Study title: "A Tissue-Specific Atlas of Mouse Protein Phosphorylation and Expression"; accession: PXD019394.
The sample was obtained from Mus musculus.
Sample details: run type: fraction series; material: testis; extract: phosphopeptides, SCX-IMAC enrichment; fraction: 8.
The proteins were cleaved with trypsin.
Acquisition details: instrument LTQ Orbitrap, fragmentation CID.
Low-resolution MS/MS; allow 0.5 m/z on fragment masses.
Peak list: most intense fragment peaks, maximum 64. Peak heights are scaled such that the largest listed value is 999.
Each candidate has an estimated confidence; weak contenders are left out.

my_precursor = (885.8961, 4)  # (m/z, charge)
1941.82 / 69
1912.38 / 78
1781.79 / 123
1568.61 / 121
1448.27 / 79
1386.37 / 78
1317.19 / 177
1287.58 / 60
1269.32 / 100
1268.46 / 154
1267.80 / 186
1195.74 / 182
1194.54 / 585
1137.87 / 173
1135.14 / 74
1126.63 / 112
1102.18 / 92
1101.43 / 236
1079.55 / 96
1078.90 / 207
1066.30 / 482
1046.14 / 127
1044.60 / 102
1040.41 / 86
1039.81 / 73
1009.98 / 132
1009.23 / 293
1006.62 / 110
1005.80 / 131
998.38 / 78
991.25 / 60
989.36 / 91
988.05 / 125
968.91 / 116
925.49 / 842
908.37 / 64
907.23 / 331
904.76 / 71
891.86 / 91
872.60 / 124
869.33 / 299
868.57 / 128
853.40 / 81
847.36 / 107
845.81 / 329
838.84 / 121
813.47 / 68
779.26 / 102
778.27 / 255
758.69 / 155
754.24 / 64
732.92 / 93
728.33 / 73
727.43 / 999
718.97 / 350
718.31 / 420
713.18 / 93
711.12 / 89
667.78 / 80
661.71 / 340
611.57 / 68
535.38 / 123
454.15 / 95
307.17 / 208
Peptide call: no reliable match